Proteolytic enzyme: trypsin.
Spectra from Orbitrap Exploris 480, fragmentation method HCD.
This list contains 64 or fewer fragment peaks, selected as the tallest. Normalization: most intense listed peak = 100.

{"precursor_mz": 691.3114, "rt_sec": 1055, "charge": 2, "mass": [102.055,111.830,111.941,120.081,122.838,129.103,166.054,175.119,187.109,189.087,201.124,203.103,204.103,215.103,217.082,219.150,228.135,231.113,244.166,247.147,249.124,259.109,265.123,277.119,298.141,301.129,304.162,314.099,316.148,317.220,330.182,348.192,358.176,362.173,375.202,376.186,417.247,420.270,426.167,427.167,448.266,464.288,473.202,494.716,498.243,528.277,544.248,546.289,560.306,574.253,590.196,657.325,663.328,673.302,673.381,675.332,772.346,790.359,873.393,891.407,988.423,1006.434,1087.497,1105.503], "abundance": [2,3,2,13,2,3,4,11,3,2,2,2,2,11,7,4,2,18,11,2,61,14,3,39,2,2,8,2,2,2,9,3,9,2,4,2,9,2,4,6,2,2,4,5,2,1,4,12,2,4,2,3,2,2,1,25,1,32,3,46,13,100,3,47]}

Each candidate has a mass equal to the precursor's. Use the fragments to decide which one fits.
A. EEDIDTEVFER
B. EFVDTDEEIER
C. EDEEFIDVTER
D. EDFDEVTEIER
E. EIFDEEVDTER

Candidate B. Totals of matched b and y ions: 2 for A, 11 for B, 2 for C, 4 for D and 2 for E.

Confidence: 0.99
Peak identities: 102.06 is a1, 120.08 is imm(F), 175.12 is y1, 187.11 is int VD-CO, 189.09 is int DT-CO, 215.10 is int VD, 217.08 is int DT, 219.15 is int FV-CO, 247.15 is int FV, 249.12 is a2, 259.11 is b2-H2O, 277.12 is b2, 304.16 is y2, 348.19 is a3, 358.18 is b3-H2O, 362.17 is int FVD, 376.19 is b3, 417.25 is y3, 473.20 is b4-H2O, 494.72 is y8-H2O(2+), 528.28 is y4-H2O, 544.25 is y9-H2O(2+), 546.29 is y4, 574.25 is b5-H2O, 657.33 is y5-H2O, 675.33 is y5, 772.35 is y6-H2O, 790.36 is y6, 873.39 is y7-H2O, 891.41 is y7, 988.42 is y8-H2O, 1006.43 is y8, 1087.50 is y9-H2O, 1105.50 is y9